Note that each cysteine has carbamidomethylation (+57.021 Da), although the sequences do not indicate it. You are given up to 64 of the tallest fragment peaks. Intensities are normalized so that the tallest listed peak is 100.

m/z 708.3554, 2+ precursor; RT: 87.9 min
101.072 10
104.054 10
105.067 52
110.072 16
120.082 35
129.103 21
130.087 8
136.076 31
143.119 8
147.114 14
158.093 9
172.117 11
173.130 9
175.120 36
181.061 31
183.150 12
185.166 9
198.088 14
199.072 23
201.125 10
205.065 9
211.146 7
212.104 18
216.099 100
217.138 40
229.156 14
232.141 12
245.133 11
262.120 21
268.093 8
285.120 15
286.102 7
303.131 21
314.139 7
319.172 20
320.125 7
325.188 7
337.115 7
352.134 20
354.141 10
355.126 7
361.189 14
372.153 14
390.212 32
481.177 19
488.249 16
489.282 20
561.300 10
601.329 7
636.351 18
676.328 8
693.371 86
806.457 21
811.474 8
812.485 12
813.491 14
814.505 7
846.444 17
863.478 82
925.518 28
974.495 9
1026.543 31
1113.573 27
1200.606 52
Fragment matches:
immonium Q	101.072
immonium F	120.082
immonium Y	136.076
y1-NH3	158.093
y1	175.120
b2-H2O	198.088
b2-NH3	199.072
b2	216.099
y2	232.141
b3-H2O	285.120
b3-NH3	286.102
b3	303.131
y3	319.172
b4-H2O	372.153
y4	390.212
y5	489.282
y6	636.351
y7	693.371
y8	806.457
y9-NH3	846.444
y9	863.478
y10	1026.543
y11	1113.573
y12	1200.606
Call: SQSSYGLGFVASGR [99%]
Mods: none
Molecular formula: C61H94N18O21
Explained intensity: 57%
Cleavages seen: 12 of 13
Source protein: Acyl-coenzyme A synthetase ACSM5, mitochondrial (ACSM5, Q6NUN0)
Protein positions: 243-256
Stretches of unproven order: S1-Q2

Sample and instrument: The sample originates from Homo sapiens. Experimental condition: method: Q Exactive, LC-MS/MS. The peptide ions were fragmented by HCD.